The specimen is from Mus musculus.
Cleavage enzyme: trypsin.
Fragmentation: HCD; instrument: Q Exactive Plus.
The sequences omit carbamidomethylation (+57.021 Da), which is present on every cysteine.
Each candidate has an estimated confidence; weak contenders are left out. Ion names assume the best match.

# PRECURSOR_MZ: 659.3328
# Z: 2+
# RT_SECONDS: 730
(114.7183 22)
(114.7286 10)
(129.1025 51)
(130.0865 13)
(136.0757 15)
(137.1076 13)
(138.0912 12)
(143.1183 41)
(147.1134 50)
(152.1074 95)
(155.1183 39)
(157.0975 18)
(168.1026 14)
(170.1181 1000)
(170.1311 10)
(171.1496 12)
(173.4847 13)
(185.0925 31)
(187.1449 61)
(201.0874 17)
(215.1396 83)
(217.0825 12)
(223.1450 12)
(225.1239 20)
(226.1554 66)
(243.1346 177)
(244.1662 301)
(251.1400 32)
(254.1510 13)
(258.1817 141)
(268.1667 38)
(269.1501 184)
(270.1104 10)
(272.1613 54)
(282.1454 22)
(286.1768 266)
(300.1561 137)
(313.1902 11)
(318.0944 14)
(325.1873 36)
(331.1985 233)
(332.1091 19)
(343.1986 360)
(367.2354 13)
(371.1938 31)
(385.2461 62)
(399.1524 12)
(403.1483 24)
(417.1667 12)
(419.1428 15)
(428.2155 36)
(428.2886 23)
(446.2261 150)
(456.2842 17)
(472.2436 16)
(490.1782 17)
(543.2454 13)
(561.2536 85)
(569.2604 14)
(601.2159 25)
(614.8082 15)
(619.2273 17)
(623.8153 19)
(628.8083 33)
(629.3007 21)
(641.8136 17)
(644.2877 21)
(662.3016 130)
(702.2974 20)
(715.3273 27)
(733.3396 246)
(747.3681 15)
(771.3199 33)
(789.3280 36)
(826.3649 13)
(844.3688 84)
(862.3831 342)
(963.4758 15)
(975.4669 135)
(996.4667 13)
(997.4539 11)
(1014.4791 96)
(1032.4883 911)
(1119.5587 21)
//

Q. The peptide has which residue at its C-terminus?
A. Lysine, written K.

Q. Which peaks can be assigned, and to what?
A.
- 147.11: y1 +K
- 244.17: y2 +P
- 331.20: y3 +S
- 446.23: y4 +D
- 561.25: y5 +D
- 662.30: y6 +T
- 733.34: y7 +A
- 862.38: y8 +E
- 975.47: y9 +L
- 1032.49: y10 +G
- 623.82: y11^2 +K(+86.04)
- 286.18: b2 +AK(+86.04)
- 343.20: b3 +G
- 456.28: b4 +L
- 129.10: y1-H2O
- 130.09: y1-NH3
- 226.16: y2-H2O
- 313.19: y3-H2O
- 428.22: y4-H2O
- 543.25: y5-H2O
- 644.29: y6-H2O
- 715.33: y7-H2O
- 844.37: y8-H2O
- 1014.48: y10-H2O
- 614.81: y11-H2O^2
- 268.17: b2-H2O
- 269.15: b2-NH3
- 325.19: b3-H2O
- 258.18: a2
- 428.29: a4
- 157.10: int. SP-CO
- 185.09: int. SP
- 201.09: int. EA
- 215.14: int. LE-CO
- 217.08: int. TD
- 225.12: int. LE-H2O
- 243.13: int. LE
- 272.16: int. K(+86.04)G
- 282.15: int. GLE-H2O
- 300.16: int. GLE
- 318.09: int. DDS
- 332.11: int. TDD
- 371.19: int. GLEA
- 385.25: int. K(+86.04)GL
- 403.15: int. ATDD
- 419.14: int. TDDS

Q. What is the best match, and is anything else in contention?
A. AK(+86.04)GLEATDDSPK, fairly high